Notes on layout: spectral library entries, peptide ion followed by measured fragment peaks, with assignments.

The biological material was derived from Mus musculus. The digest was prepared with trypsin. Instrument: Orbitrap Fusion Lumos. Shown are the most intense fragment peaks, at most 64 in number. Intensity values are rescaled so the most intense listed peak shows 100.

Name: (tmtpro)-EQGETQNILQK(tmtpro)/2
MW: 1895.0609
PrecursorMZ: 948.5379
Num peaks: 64
173.149 4
230.113 6 internal TQ
230.169 47
232.176 10
243.108 5 internal QN
305.214 43 intact tag
333.188 6
344.156 6 internal TQN
376.250 5
388.287 22
406.261 19 a1
434.256 66 b1
451.284 4
451.319 89 y1
475.318 13
534.319 11 a2
561.368 4 y2-H2O
562.314 27 b2
562.353 14 y2-NH3
579.377 53 y2
619.336 21 b3
662.325 17
692.462 72 y3
696.485 8
720.384 16 a4
748.378 56 b4
754.334 6
769.454 6
805.545 15 y4
821.431 6 a5
831.416 9 b5-H2O
843.550 6
848.524 10
849.426 32 b5
866.451 9
919.589 25 y5
930.562 5
959.475 5 b6-H2O
977.484 41 b6
1029.627 6
1046.504 7
1047.649 8 y6
1063.533 18 a7
1073.515 6 b7-H2O
1091.528 100 b7
1148.695 17 y7
1158.588 4
1176.616 22 a8
1186.603 5 b8-H2O
1204.612 64 b8
1289.693 8 a9
1290.661 5
1317.700 33 b9
1334.750 14 y9
1363.560 5
1428.752 5
1445.761 21 b10
1462.808 6 y10
1463.780 7
1718.903 4
1721.920 5
1734.937 7
1735.931 19
1879.044 16
Estimated probability: 99%